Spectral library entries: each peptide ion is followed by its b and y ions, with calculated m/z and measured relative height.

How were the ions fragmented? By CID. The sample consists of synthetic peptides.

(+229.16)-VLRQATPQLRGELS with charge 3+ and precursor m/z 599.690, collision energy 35
219.1339=3 (y2)
299.7155=37 (b3²⁺)
329.2386=20 (b1)
363.7448=13 (b4²⁺)
399.2634=13 (b5²⁺)
405.1980=3 (y4)
442.3227=27 (b2)
449.7872=20 (b6²⁺)
450.2509=37 (y8²⁺)
498.3136=10 (b7²⁺)
500.7747=3 (y9²⁺)
561.2991=7 (y5)
562.3429=77 (b8²⁺)
618.8849=40 (b9²⁺)
674.3832=17 (y6)
696.9355=10 (b10²⁺)
725.4462=3 (b11²⁺)
726.4824=7 (b4)
734.9152=27 (y13²⁺)
789.9675=13 (b12²⁺)
797.5195=3 (b5)
802.4418=10 (y7)
846.5095=10 (b13²⁺)
898.5671=10 (b6)
899.4945=100 (y8)
1000.5422=10 (y9)
1071.5793=10 (y10)
1199.6378=10 (y11)

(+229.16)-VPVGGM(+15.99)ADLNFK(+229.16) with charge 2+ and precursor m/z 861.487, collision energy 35
329.2386=54 (b1)
376.2757=13 (y1)
523.3442=21 (y2)
525.3598=8 (b3)
582.3813=5 (b4)
637.3871=15 (y3)
697.3710=82 (y11²⁺)
750.4711=67 (y4)
786.4381=3 (b6)
865.4981=5 (y5)
936.5352=10 (y6)
972.5022=28 (b8)
1085.5863=3 (b9)
1140.5920=3 (y8)
1197.6135=13 (y9)
1199.6292=13 (b10)
1346.6976=5 (b11)
1393.7347=100 (y11)

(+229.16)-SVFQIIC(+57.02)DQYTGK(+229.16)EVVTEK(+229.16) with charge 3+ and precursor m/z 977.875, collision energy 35
317.2022=6 (b1)
353.2209=1 (y4²⁺)
376.2757=43 (y1)
416.2707=14 (b2)
505.3183=12 (y2)
563.3391=17 (b3)
606.3660=22 (y3)
645.9053=6 (y7²⁺)
674.4160=19 (y8²⁺)
691.3976=46 (b4)
705.4344=30 (y4)
724.9399=20 (y9²⁺)
804.5028=48 (y5)
806.4716=32 (y10²⁺)
870.5009=100 (y11²⁺)
917.5658=33 (b6)
928.0143=37 (y12²⁺)
933.5454=43 (y6)
1000.0398=19 (b13²⁺)
1008.0296=27 (y13²⁺)
1064.5610=78 (b14²⁺)
1077.5964=11 (b7)
1114.0953=22 (b15²⁺)
1121.1136=26 (y15²⁺)
1163.6295=21 (b16²⁺)
1185.1429=27 (y16²⁺)
1192.6234=53 (b8)
1214.1533=10 (b17²⁺)
1258.6771=32 (y17²⁺)
1278.6747=15 (b18²⁺)
1290.8033=6 (y7)
1308.2114=20 (y18²⁺)
1320.6819=11 (b9)
1347.8248=10 (y8)
1448.8724=14 (y9)
1483.7452=11 (b10)
1584.7930=6 (b11)
1611.9358=12 (y10)

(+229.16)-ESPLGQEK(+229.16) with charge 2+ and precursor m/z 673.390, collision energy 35
359.2128=44 (b1)
376.2757=43 (y1)
402.2448=5 (y5²⁺)
446.2448=52 (b2)
450.7712=7 (y6²⁺)
494.2873=4 (y7²⁺)
505.3183=20 (y2)
543.2976=1 (b3)
633.3769=15 (y3)
656.3817=31 (b4)
690.3984=36 (y4)
713.4031=13 (b5)
803.4824=10 (y5)
841.4617=20 (b6)
900.5352=100 (y6)
970.5043=48 (b7)
987.5672=76 (y7)

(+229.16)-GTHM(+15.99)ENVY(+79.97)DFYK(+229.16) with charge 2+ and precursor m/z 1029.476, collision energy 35
376.2757=18 (y1)
388.2393=5 (b2)
507.7474=1 (b7²⁺)
525.2983=13 (b3)
539.3391=10 (y2)
672.3337=6 (b4)
686.4075=100 (y3)
767.3303=1 (y9²⁺)
801.3763=20 (b5)
835.8598=2 (y10²⁺)
886.3837=5 (y11²⁺)
915.4192=8 (b6)
1014.4876=7 (b7)
1044.4641=12 (y5)
1143.5325=8 (y6)
1257.5172=25 (b8)
1372.5442=52 (b9)
1386.6180=2 (y8)
1519.6127=6 (b10)
1533.6534=6 (y9)
1670.7123=3 (y10)
1682.6759=9 (b11)
1771.7600=1 (y11)

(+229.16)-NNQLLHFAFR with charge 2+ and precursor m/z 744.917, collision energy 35
322.1874=2 (y2)
339.1795=3 (y5²⁺)
344.2131=17 (b1)
393.2245=12 (y3)
458.2561=15 (b2)
475.2745=69 (b6²⁺)
516.2929=3 (y8²⁺)
540.2929=41 (y4)
548.8087=40 (b7²⁺)
573.3143=6 (y9²⁺)
584.3273=78 (b8²⁺)
586.3146=40 (b3)
657.8615=20 (b9²⁺)
677.3518=56 (y5)
699.3987=61 (b4)
790.4359=25 (y6)
812.4828=100 (b5)
903.5200=40 (y7)
949.5417=27 (b6)
1031.5785=18 (y8)
1096.6101=19 (b7)
1145.6215=26 (y9)
1167.6472=14 (b8)
1314.7156=36 (b9)

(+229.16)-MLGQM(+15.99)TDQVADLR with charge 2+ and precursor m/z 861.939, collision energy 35
288.2030=55 (y2)
361.2107=9 (b1)
474.2671=9 (y4)
701.3940=55 (y6)
1022.4848=45 (b7)
1249.6118=18 (b9)
1362.6682=9 (y12)
1435.6759=100 (b11)

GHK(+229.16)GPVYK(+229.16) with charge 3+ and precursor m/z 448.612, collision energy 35
195.0876=26 (b2)
276.6764=19 (b3²⁺)
305.1871=16 (b4²⁺)
319.7074=1 (y3²⁺)
353.7135=7 (b5²⁺)
368.2338=14 (y4²⁺)
376.2757=18 (y1)
396.7445=6 (y5²⁺)
403.2477=46 (b6²⁺)
484.7794=15 (b7²⁺)
539.3391=41 (y2)
552.3455=5 (b3)
575.3734=100 (y6²⁺)
609.3670=8 (b4)
638.4075=6 (y3)
735.4603=10 (y4)
792.4817=10 (y5)

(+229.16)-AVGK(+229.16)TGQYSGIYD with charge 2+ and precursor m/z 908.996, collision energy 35
301.2073=3 (b1)
400.2757=4 (b2)
457.2972=1 (b3)
550.8450=10 (b7²⁺)
554.2457=2 (y5)
632.3767=13 (b8²⁺)
675.8927=24 (b9²⁺)
680.8510=6 (y10²⁺)
704.4034=82 (b10²⁺)
709.3617=1 (y11²⁺)
717.3090=5 (y6)
758.8959=2 (y12²⁺)
760.9455=99 (b11²⁺)
814.5551=10 (b4)
842.4772=100 (b12²⁺)
845.3676=63 (y7)
915.6028=1 (b5)
972.6243=2 (b6)
1100.6829=5 (b7)
1263.7461=4 (b8)
1360.6946=2 (y10)
1407.7997=1 (b10)
1417.7161=9 (y11)
1516.7845=1 (y12)

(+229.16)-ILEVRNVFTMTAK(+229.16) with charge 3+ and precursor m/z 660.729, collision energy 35
343.2543=8 (b1)
376.2757=10 (y1)
420.7789=6 (b5²⁺)
447.3128=9 (y2)
456.3383=7 (b2)
464.2622=2 (y6²⁺)
477.8003=5 (b6²⁺)
513.7964=8 (y7²⁺)
527.3345=3 (b7²⁺)
548.3605=14 (y3)
570.8179=3 (y8²⁺)
585.3809=43 (b3)
600.8687=8 (b8²⁺)
648.8684=4 (y9²⁺)
651.3926=10 (b9²⁺)
679.4010=10 (y4)
684.4493=3 (b4)
698.4026=100 (y10²⁺)
716.9128=4 (b10²⁺)
762.9240=6 (y11²⁺)
767.4366=7 (b11²⁺)
780.4487=11 (y5)
802.9552=5 (b12²⁺)
819.4659=22 (y12²⁺)
927.5171=8 (y6)
1026.5856=2 (y7)
1053.6617=1 (b7)
1140.6284=3 (y8)
1200.7302=1 (b8)

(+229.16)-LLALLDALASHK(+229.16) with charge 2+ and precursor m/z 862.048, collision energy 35
343.2543=42 (b1)
376.2757=57 (y1)
428.2661=8 (y6²⁺)
456.3383=59 (b2)
513.3347=48 (y2)
527.3754=87 (b3)
600.3667=74 (y3)
634.3822=4 (y10²⁺)
640.4595=100 (b4)
671.4038=69 (y4)
674.4135=6 (b11²⁺)
690.9243=14 (y11²⁺)
753.5436=61 (b5)
784.4879=62 (y5)
855.5250=69 (y6)
868.5705=85 (b6)
939.6076=62 (b7)
970.5519=76 (y7)
1052.6917=66 (b8)
1083.6360=70 (y8)
1123.7288=58 (b9)
1196.7201=45 (y9)
1210.7609=21 (b10)
1267.7572=49 (y10)
1347.8197=12 (b11)
1380.8412=36 (y11)

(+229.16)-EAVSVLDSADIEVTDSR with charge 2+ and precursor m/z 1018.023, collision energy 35
359.2128=20 (b1)
377.1779=3 (y3)
430.2499=24 (b2)
478.2256=5 (y4)
529.3184=38 (b3)
577.2940=16 (y5)
616.3503=25 (b4)
660.8175=3 (y12²⁺)
706.3366=9 (y6)
715.4188=31 (b5)
753.8677=1 (y14²⁺)
819.4207=76 (y7)
828.5028=27 (b6)
838.9205=2 (y16²⁺)
934.4476=10 (y8)
943.5298=100 (b7)
1005.4847=4 (y9)
1030.5618=6 (b8)
1092.5167=90 (y10)
1101.5989=6 (b9)
1207.5437=30 (y11)
1216.6259=64 (b10)
1320.6278=41 (y12)
1329.7100=12 (b11)
1419.6962=16 (y13)
1458.7526=18 (b12)
1506.7281=40 (y14)
1557.8209=10 (b13)
1605.7966=11 (y15)
1658.8687=3 (b14)
1676.8337=14 (y16)
1773.8955=40 (b15)

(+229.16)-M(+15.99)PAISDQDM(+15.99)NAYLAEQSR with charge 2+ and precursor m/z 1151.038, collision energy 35
377.2056=33 (b1)
860.4385=100 (b6)
962.9389=33 (y17²⁺)
1103.5240=67 (b8)
1198.5521=100 (y10)
1441.6376=100 (y12)
1643.6965=33 (y14)
1924.8705=100 (y17)

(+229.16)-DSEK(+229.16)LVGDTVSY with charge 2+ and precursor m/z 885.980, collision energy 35
345.1971=5 (b1)
561.2718=4 (b3)
565.8447=18 (b6²⁺)
594.3555=5 (b7²⁺)
651.8689=100 (b8²⁺)
702.3928=35 (b9²⁺)
751.9269=42 (b10²⁺)
795.4430=25 (b11²⁺)
853.4302=1 (y8)
918.5297=3 (b4)
1031.6138=5 (b5)
1130.6821=7 (b6)
1187.7036=1 (b7)
1210.6881=3 (y9)
1302.7306=2 (b8)
1426.7627=6 (y11)